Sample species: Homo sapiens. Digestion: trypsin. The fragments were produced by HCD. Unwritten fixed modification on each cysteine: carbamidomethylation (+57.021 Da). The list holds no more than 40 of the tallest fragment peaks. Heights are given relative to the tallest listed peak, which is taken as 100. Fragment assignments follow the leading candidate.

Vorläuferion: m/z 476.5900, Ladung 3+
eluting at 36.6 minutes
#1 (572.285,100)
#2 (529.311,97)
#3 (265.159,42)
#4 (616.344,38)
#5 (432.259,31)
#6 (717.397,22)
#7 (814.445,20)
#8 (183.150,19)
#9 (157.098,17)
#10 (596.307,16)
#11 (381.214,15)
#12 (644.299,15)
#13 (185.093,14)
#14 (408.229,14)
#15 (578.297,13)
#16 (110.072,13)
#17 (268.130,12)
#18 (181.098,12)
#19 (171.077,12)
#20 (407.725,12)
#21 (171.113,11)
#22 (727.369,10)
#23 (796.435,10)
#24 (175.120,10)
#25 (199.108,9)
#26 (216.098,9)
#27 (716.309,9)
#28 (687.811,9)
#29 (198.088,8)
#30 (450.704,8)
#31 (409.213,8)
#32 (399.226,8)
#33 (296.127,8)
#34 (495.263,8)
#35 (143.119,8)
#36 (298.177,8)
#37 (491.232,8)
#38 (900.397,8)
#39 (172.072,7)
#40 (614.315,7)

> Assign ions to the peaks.
y1: 175.120
y4: 432.259
y5: 529.311
y5^2+: 265.159
y6: 616.344
y7: 717.397
y8: 814.445
y8^2+: 407.725
b2: 216.098
b6: 614.315
y8-H2O: 796.435
b2-H2O: 198.088
b3-NH3: 296.127
b4-H2O: 408.229
b4-NH3: 409.213
b5-H2O: 495.263
b6-H2O: 596.307
int SP-CO: 157.098
int TP-CO: 171.113
int TP-H2O: 181.098
int SP: 185.093
int TP: 199.108
int SPI: 298.177
int PIST: 399.226

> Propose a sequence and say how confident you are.
QSPISTPTSPGSLR
Assignment confidence: 99%

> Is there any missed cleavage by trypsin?
It has none.